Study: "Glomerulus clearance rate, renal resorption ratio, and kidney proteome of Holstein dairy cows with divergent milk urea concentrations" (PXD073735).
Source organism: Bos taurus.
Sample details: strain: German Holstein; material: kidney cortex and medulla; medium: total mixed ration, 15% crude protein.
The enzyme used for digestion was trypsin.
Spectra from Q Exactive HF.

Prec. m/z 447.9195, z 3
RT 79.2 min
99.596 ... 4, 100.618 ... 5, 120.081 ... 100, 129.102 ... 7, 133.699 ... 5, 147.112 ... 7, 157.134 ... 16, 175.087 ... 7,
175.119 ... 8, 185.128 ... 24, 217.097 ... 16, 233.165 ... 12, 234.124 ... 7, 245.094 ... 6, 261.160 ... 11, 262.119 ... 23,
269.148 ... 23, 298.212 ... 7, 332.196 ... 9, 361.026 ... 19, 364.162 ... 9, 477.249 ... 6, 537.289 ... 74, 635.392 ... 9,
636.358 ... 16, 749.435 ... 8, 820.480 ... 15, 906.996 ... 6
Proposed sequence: FNFLALVPHQR
Conf.: very strong
Competing matches: none found
Modifications: none | Explained intensity: 78% | From protein: Protein arginine methyltransferase NDUFAF7, mitochondrial (NDUFAF7, Q2KHV5) | Stretches of unproven order: F1-N2, F3-L4, P8-Q10
What each peak is: {"immonium F": 120.081, "internal LA-CO": 157.134, "y1": 175.119, "internal LA": 185.128, "internal FL-CO": 233.165, "a2": 234.124, "b2-NH3": 245.094, "internal FL": 261.160, "b2": 262.119, "y4^2": 269.148, "internal LAL": 298.212, "internal FLA": 332.196, "y4": 537.289, "y5": 636.358, "y6": 749.435, "y7": 820.480}